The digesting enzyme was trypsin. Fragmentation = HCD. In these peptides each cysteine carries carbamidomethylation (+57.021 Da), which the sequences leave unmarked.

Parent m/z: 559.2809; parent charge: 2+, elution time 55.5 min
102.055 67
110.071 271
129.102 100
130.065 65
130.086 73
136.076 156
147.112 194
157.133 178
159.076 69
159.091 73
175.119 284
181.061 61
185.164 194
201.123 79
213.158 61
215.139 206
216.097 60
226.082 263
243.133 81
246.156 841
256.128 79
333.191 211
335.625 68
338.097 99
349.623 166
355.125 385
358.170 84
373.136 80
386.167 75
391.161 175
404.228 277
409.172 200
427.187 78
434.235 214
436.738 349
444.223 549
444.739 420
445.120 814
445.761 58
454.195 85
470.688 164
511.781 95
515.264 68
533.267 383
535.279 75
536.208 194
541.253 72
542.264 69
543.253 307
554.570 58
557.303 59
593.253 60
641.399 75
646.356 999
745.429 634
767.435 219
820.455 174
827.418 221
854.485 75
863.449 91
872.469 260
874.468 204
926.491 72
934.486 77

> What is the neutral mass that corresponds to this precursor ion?
1116.547 Da, which is the difference m/z − 1.00728 multiplied by 2.

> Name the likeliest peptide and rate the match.
* ENEVLEAWK (99%)

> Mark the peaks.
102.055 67 a1
110.071 271 ?
129.102 100 y1-H2O
130.065 65 ?
130.086 73 y1-NH3
136.076 156 ?
147.112 194 y1
157.133 178 ?
159.076 69 ?
159.091 73 imm(W)
175.119 284 ?
181.061 61 ?
185.164 194 ?
201.123 79 ?
213.158 61 ?
215.139 206 ?
216.097 60 a2
226.082 263 b2-H2O
243.133 81 ?
246.156 841 ?
256.128 79 ?
333.191 211 y2
335.625 68 ?
338.097 99 ?
349.623 166 ?
355.125 385 b3-H2O
358.170 84 ?
373.136 80 b3
386.167 75 ?
391.161 175 ?
404.228 277 y3
409.172 200 ?
427.187 78 ?
434.235 214 ?
436.738 349 ?
444.223 549 ?
444.739 420 ?
445.120 814 ?
445.761 58 ?
454.195 85 b4-H2O
470.688 164 ?
511.781 95 ?
515.264 68 y4-H2O
533.267 383 y4
535.279 75 ?
536.208 194 ?
541.253 72 ?
542.264 69 ?
543.253 307 ?
554.570 58 ?
557.303 59 ?
593.253 60 ?
641.399 75 ?
646.356 999 y5
745.429 634 y6
767.435 219 ?
820.455 174 ?
827.418 221 ?
854.485 75 ?
863.449 91 ?
872.469 260 ?
874.468 204 y7
926.491 72 ?
934.486 77 ?

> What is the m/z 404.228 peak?
The ion y3 accounts for m/z 404.228: the last 3 residues (AWK), charge 1+.